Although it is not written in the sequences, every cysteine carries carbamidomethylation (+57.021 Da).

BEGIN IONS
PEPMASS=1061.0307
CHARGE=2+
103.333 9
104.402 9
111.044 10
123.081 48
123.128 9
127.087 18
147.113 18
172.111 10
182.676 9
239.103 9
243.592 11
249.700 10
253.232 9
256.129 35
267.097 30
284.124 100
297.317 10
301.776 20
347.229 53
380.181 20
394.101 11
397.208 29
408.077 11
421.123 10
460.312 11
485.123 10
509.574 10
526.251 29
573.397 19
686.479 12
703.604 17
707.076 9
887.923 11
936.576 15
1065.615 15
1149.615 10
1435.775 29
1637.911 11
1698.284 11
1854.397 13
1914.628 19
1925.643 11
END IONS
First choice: (+26.02)-QEIECQNQEYSLLLSIK
Conf.: 0.85
Other candidates: none found
Modified residues: an acetaldehyde adduct on the N-terminus
Calculated mass: 2120.0460 Da
Matched intensity: 56%
Bonds covered: 11 of 16
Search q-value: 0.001
Protein match: Keratin, type I cytoskeletal 9 (KRT9, P35527)
Neutral mass: 2120.047 Da
Order not fixed by the main ion series: Q1-E2, Q6-Q8, Y10-S11, S15-I16
Ions assigned:
m/z 127.087: a1
m/z 147.113: y1
m/z 256.129: a2
m/z 267.097: b2-NH3
m/z 284.124: b2
m/z 347.229: y3
m/z 380.181: b3-NH3
m/z 397.208: b3
m/z 460.312: y4
m/z 526.251: b4
m/z 573.397: y5
m/z 686.479: y6
m/z 936.576: y8
m/z 1065.615: y9
m/z 1435.775: y12

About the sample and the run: Sample species: Nicotiana benthamiana. The sample: material: leaf; extract: streptavidin-enriched biotinylated proteins; treatment: biotin labelling; method: Q Exactive HF, top7; pooled peak list. The protease here was trypsin. The software merged each recognised isotope cluster into one peak at charge 1.